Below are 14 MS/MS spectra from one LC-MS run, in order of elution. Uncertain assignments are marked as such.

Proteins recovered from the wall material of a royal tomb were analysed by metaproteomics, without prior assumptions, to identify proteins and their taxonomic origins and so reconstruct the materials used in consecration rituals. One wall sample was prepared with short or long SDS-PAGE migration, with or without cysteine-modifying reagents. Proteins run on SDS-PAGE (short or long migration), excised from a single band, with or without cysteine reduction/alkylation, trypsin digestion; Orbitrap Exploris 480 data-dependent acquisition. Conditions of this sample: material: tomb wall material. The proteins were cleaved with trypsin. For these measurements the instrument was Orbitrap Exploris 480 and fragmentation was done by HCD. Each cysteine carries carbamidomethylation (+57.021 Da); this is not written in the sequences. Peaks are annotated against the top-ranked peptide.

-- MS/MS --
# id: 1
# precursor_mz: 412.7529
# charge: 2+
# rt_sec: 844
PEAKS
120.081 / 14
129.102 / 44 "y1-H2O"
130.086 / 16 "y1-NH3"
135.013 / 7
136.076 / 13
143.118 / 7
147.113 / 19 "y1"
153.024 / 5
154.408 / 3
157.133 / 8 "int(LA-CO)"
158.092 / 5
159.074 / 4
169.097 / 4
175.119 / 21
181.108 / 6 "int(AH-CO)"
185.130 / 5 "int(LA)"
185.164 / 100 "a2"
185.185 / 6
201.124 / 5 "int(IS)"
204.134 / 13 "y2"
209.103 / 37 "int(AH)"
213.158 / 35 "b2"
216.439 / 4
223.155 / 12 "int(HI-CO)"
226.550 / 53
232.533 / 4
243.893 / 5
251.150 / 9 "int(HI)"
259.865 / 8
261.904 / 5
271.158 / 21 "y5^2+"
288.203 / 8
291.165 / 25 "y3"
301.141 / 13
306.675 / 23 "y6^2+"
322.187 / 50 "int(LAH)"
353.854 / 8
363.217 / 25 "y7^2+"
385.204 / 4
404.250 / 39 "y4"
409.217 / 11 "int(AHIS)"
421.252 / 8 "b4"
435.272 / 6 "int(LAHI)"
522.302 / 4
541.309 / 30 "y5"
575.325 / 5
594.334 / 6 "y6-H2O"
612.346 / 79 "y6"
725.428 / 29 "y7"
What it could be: {"VLAHISGK": "50%", "VLAHLSGK": "50%"}
These differ only by I and L, which have the same mass.

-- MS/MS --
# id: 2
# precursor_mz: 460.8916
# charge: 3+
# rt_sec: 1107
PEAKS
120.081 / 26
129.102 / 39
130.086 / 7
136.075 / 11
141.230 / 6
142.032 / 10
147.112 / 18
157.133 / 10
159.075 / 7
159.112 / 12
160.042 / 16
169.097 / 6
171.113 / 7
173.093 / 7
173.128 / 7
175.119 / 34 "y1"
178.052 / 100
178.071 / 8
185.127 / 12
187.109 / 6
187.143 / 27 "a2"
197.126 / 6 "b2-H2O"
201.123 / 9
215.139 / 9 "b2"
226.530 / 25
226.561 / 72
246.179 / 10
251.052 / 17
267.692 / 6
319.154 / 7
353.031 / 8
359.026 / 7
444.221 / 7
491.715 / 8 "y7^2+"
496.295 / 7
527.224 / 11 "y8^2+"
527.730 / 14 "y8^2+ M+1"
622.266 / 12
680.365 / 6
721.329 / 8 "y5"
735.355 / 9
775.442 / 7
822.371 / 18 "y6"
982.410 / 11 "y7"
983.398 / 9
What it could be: {"ITLACTECKER": "90%"}

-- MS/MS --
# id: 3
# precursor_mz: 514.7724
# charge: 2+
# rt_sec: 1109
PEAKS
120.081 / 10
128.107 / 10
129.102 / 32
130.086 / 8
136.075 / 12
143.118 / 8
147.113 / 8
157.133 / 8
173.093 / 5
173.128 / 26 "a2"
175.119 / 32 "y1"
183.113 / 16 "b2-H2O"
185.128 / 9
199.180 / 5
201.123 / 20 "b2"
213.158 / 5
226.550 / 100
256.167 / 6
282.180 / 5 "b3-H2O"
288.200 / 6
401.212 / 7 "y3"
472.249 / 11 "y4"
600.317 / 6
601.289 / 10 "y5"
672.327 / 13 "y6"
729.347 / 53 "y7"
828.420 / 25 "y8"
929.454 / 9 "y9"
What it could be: {"VTVGAEAPER": "99%"}

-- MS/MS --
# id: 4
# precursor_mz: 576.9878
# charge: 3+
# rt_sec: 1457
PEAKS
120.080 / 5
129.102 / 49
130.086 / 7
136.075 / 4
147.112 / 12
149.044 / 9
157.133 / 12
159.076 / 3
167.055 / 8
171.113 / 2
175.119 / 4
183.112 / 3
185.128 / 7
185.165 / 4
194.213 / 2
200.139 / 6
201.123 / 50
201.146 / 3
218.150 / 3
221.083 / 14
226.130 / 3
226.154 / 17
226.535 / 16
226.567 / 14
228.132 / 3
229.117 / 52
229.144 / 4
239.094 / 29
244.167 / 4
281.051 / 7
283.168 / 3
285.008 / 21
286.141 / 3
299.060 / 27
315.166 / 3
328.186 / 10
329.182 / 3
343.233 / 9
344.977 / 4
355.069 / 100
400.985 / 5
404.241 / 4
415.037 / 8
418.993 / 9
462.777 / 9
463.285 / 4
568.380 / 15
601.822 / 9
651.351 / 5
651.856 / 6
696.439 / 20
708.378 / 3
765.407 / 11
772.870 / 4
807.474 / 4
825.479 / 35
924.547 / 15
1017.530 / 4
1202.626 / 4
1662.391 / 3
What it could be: none found

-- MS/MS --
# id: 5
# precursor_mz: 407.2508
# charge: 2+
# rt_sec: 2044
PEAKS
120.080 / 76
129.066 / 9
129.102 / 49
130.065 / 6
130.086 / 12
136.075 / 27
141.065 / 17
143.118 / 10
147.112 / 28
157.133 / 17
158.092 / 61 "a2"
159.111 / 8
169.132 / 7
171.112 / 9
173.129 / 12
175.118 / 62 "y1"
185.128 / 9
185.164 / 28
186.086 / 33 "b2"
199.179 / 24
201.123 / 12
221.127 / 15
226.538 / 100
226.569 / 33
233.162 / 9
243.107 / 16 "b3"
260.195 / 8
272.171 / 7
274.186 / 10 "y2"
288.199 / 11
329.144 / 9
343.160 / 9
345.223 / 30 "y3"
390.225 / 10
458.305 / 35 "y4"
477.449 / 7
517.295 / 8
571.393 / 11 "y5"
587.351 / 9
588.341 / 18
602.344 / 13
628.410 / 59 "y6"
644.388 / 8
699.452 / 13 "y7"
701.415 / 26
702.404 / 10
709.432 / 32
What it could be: {"NAGLLAVR": "98%"}

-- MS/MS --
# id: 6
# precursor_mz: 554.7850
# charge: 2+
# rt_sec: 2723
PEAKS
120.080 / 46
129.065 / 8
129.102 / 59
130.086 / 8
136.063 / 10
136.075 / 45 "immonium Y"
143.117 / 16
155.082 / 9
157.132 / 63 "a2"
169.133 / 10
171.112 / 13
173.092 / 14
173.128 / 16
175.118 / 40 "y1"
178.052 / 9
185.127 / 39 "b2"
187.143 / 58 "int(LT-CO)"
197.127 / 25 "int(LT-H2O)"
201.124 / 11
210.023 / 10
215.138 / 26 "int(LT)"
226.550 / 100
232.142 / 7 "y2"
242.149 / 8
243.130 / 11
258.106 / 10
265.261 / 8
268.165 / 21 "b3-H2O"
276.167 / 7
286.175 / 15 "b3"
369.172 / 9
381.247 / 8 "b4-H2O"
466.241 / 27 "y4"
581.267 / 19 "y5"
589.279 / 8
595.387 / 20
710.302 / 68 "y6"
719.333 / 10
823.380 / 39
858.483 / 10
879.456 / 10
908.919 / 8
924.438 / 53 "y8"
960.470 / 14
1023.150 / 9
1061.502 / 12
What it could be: {"ALTIEDAYGR": "99%"}

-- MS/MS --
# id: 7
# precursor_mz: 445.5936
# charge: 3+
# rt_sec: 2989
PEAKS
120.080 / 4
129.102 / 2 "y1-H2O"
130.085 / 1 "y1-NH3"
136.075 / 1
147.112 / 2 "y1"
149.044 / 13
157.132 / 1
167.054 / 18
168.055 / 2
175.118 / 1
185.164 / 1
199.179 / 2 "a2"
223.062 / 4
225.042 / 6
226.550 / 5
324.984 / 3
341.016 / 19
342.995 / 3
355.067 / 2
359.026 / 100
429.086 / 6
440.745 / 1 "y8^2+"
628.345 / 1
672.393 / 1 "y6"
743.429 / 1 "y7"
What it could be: {"LIDLHAPTEVVK": "90%"}

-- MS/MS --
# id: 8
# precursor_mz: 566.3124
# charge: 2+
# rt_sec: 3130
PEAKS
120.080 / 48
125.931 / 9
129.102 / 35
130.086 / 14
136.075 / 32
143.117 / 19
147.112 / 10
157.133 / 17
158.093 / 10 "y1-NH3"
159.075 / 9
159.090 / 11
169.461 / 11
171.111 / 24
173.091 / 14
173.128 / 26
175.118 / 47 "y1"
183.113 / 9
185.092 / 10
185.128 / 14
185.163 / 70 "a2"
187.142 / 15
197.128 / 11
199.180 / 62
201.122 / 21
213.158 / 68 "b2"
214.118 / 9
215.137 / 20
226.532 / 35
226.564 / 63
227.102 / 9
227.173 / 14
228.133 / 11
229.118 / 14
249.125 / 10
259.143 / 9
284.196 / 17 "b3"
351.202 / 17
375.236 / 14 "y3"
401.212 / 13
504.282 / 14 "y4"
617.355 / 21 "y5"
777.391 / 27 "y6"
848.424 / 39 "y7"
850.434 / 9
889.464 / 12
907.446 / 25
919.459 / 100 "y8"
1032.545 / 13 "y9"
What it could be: {"VLAACLESIR": "99%"}

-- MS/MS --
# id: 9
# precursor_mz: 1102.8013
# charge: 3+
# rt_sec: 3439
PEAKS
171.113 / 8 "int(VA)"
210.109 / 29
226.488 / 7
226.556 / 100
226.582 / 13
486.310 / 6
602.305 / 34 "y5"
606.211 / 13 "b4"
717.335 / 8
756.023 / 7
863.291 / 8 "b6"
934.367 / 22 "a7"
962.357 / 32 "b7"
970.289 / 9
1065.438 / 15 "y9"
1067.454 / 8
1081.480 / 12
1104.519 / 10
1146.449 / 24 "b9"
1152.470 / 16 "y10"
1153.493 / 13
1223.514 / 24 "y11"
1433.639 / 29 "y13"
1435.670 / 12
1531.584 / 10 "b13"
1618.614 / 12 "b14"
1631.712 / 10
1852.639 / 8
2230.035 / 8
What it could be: {"(ac)-SCCRPCVPSPCGASGPTPLASSCSEPCVAR": "90%"}

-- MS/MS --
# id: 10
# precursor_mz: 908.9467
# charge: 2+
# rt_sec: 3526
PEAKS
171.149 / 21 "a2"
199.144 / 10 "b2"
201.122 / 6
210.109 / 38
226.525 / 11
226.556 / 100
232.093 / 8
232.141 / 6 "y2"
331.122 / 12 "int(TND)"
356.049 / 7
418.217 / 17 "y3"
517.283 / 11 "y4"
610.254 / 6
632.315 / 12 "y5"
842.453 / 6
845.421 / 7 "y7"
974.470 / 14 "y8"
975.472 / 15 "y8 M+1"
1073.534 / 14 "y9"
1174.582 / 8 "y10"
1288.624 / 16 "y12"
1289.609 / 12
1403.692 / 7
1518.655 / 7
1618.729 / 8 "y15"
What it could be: {"VVTNDGGTVENVDVWGR": "99%"}

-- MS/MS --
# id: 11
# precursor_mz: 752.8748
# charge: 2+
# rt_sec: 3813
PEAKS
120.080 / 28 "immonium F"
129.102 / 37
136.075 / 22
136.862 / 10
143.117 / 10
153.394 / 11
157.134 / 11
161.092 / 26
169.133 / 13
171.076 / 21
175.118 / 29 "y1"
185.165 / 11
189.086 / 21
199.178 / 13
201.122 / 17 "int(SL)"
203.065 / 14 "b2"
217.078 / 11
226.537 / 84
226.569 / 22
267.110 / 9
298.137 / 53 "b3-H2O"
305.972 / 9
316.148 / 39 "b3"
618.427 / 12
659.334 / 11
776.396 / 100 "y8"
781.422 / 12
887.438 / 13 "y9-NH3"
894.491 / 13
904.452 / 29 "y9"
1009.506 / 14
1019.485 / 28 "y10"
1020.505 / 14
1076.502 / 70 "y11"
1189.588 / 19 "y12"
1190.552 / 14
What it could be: {"DSLLGDQPGAFASAR": "99%"}

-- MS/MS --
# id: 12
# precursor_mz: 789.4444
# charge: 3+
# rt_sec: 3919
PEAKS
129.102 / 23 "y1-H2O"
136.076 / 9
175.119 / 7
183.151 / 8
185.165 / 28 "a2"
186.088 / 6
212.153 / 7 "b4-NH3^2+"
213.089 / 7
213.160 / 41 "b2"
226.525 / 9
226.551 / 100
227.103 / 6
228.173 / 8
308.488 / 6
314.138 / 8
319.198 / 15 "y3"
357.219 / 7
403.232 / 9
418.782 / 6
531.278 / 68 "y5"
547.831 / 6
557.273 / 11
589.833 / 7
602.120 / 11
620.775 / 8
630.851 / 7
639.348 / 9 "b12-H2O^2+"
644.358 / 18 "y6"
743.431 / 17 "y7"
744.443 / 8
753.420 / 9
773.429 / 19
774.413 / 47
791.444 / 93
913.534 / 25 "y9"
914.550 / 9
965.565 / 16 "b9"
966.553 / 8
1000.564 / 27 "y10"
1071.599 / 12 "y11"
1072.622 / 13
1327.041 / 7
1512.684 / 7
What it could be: {"IVVKPLDAEQTTASGLVIPDTAK": "90%"}

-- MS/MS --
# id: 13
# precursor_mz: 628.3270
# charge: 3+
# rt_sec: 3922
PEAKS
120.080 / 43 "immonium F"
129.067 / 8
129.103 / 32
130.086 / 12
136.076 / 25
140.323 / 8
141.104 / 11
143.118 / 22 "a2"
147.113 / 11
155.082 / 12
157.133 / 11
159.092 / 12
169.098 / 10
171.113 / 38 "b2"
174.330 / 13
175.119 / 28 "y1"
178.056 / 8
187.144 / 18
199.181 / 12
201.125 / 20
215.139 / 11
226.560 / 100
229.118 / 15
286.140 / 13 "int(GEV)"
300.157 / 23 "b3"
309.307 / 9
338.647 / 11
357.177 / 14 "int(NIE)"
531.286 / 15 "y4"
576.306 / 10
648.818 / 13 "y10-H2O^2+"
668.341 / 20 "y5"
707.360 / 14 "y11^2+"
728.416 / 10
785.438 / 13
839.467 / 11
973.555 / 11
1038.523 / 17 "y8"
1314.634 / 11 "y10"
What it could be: {"LGEVAVEFEQIHNIER": "99%"}

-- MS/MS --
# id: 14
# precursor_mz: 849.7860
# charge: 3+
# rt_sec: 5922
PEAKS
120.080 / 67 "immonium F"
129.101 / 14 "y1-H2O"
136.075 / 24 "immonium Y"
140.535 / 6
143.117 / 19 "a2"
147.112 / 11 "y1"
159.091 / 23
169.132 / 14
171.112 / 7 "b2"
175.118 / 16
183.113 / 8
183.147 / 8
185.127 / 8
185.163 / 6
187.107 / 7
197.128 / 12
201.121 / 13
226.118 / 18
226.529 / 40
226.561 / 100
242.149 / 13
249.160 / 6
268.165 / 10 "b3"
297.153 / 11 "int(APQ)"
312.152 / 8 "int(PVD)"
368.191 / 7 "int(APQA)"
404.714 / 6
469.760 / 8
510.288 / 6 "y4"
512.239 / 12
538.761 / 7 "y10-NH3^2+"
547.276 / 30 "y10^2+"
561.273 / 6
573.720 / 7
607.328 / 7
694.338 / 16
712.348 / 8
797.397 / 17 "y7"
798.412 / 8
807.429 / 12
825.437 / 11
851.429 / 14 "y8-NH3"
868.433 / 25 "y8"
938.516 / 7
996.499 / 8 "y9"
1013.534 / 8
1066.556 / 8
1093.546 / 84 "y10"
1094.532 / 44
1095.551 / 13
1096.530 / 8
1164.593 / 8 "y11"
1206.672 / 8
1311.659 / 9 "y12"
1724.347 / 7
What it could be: {"GLPVDEALSLLQFAPQAASETVYK": "90%"}